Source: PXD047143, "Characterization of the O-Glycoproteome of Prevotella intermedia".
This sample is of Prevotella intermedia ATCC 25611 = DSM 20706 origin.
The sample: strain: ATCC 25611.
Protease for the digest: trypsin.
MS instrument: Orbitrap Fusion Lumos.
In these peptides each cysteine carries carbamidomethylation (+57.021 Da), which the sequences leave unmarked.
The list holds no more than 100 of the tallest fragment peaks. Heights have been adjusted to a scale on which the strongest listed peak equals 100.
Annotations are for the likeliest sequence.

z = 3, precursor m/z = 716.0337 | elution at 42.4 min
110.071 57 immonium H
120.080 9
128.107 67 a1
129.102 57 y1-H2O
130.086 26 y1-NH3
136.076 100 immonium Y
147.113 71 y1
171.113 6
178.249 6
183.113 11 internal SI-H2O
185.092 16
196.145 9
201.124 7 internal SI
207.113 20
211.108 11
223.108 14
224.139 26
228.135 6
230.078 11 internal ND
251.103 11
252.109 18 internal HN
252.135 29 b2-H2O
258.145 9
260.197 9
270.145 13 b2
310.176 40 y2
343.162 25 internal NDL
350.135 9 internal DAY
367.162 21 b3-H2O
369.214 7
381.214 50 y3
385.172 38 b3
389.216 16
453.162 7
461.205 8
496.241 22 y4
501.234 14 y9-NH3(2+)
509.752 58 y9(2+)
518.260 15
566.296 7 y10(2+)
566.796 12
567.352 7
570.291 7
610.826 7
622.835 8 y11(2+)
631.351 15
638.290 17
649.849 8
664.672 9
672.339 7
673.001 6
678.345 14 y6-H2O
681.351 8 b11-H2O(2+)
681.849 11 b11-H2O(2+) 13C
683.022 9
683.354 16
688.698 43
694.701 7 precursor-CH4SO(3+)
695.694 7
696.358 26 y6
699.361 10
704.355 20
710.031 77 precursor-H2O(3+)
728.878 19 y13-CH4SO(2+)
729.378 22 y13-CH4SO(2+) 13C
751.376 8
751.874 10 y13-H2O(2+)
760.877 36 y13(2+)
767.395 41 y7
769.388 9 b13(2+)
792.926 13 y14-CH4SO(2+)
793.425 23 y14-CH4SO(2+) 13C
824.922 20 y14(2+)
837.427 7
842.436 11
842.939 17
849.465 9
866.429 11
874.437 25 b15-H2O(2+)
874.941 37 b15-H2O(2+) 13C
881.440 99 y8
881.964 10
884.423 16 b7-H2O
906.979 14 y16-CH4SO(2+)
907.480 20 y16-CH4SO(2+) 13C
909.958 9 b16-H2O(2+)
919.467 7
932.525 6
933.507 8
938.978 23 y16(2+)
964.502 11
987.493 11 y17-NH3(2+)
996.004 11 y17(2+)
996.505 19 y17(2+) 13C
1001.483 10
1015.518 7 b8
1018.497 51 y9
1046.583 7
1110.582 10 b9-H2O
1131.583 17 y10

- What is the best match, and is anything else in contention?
  [Acetyl]-LNDLKM[Oxidation]ELLHNASIDAYK
Probability correct: 0.90

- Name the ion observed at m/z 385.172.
  m/z 385.172 is labelled b3, which refers to the first 3 residues (LND), charge 1+.

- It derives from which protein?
  SIMPL domain-containing protein (CTM46_00955, A0A246EWB2), residues 172 to 189; number of other genes with the same peptide: 12.